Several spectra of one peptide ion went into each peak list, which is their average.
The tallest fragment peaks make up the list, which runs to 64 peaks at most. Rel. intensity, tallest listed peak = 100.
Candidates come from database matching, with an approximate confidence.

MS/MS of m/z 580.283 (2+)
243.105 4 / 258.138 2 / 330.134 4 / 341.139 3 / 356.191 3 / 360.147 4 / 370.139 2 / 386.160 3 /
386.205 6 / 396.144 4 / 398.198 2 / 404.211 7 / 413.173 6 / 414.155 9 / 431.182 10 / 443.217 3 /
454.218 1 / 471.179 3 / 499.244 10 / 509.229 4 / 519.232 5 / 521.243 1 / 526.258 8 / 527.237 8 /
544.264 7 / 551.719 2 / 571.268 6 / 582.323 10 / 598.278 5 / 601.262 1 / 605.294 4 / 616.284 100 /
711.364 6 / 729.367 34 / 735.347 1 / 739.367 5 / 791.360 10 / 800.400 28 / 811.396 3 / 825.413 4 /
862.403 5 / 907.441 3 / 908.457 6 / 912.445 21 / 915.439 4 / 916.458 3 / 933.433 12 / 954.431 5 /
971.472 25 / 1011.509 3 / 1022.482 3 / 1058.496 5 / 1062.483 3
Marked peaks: {"y5": 616.28, "y6": 729.37, "y7": 800.40, "y9": 971.47, "b5": 431.18, "b5-NH3": 414.16, "b6-H2O": 526.26, "b6-NH3": 527.24, "b6": 544.26, "y3": 404.21, "b5-H2O": 413.17, "precursor-H2O++": 571.27, "y5-H2O": 598.28, "y10": 1058.50, "y9-NH3": 954.43, "y4": 519.23, "b4": 360.15, "int SGNA": 330.13, "int GNA": 243.11, "int PDQ": 341.14, "int GNAL": 356.19, "y2-H2O": 258.14, "y10-NH3++": 521.24, "int LPDQ": 454.22}
Best candidate: TSGNALPDQEK (99%)
Modified residues: none | Monoisotopic mass: 1158.5517 Da | Explained intensity: 66% | Bond coverage: 7 of 10 | Order taken from the database: G3-N4, Q9-K11

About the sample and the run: Sample from Zea mays. The technique used to fragment the peptides was CID.